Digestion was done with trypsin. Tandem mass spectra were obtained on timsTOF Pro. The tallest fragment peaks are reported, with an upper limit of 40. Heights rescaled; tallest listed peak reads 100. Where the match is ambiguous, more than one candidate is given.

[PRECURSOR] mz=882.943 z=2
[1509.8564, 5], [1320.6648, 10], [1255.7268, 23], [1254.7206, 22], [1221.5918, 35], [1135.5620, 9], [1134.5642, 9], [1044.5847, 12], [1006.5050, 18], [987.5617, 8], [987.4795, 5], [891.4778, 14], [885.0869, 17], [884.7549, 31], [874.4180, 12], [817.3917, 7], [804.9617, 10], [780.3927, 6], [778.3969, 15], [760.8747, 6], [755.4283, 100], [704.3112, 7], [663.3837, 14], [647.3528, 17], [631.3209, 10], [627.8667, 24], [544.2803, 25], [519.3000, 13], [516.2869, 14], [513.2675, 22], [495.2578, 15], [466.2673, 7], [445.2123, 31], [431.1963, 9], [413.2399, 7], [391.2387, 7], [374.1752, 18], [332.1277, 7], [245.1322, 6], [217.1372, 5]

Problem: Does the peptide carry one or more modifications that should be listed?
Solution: No.

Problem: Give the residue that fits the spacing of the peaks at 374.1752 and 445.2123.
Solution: That is a gap of 71.0371, so it matches alanine (A) (residue mass 71.0371).

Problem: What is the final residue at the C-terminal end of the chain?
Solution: Lysine, K.

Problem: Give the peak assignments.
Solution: {"391.2387": "y3 +MLK", "519.3000": "y4 +Q", "647.3528": "y5 +Q", "778.3969": "y6 +M", "891.4778": "y7 +L", "1006.5050": "y8 +D", "1134.5642": "y9 +Q", "1221.5918": "y10 +S", "1320.6648": "y11 +V", "760.8747": "y13^2 +EA", "245.1322": "b2 +LM", "374.1752": "b3 +E", "445.2123": "b4 +A", "544.2803": "b5 +V", "631.3209": "b6 +S", "987.4795": "b9 +QDL", "817.3917": "y14-H2O^2", "217.1372": "a2", "516.2869": "a5", "874.4180": "precursor-NH3^2", "332.1277": "MEA internal", "431.1963": "MEAV internal", "1135.5620": "y9 13C"}

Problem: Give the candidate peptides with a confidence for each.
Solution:
1. LMEAVSQDLMQQMLK	firm

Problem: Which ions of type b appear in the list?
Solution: b2, b3, b4, b5, b6 and b9.

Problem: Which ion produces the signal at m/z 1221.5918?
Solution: At m/z 1221.5918: y10, corresponding to the last 10 residues (SQDLMQQMLK), charge 1+.

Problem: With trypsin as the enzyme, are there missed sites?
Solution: It has none.